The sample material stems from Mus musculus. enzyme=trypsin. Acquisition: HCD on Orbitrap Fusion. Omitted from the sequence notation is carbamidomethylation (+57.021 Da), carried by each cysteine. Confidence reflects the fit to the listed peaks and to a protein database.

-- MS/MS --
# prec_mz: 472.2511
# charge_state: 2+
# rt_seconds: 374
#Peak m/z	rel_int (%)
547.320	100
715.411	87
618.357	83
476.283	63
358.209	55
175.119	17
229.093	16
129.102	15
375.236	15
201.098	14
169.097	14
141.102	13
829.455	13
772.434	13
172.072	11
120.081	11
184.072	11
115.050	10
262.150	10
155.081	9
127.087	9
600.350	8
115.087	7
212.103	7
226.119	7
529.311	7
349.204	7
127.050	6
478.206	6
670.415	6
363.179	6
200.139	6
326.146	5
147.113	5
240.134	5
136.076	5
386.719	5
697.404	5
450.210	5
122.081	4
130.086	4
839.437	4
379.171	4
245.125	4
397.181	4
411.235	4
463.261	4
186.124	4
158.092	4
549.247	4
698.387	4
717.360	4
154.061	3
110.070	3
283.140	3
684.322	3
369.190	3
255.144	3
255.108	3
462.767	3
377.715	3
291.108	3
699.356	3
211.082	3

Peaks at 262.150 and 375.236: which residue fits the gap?
It works out to 113.086, which fits leucine or isoleucine (L/I) (residue mass 113.084).

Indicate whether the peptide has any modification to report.
The answer is no.

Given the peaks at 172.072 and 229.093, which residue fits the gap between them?
The interval measures 57.021 and matches glycine (G), residue mass 57.021.

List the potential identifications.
{"GGGGPAATLSR": "high, 99%"}

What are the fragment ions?
175.119	y1 +R
262.150	y2 +S
375.236	y3 +L
476.283	y4 +T
547.320	y5 +A
618.357	y6 +A
715.411	y7 +P
358.209	y7++
772.434	y8 +G
386.719	y8++
829.455	y9 +G
115.050	b2 +GG
172.072	b3 +G
229.093	b4 +G
326.146	b5 +P
397.181	b6 +A
158.092	y1-NH3
245.125	y2-NH3
529.311	y5-H2O
600.350	y6-H2O
697.404	y7-H2O
698.387	y7-NH3
349.204	y7-H2O++
377.715	y8-H2O++
154.061	b3-H2O
211.082	b4-H2O
379.171	b6-H2O
450.210	b7-H2O
201.098	a4
369.190	a6
127.087	internal GP-CO
141.102	internal PA-CO
155.081	internal GP
169.097	internal PA
212.103	internal GGP
226.119	internal GPA
240.134	internal PAA
283.140	internal GGPA

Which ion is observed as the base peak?
The signal at m/z 547.320 corresponds to y5, namely the last 5 residues (ATLSR), charge 1+.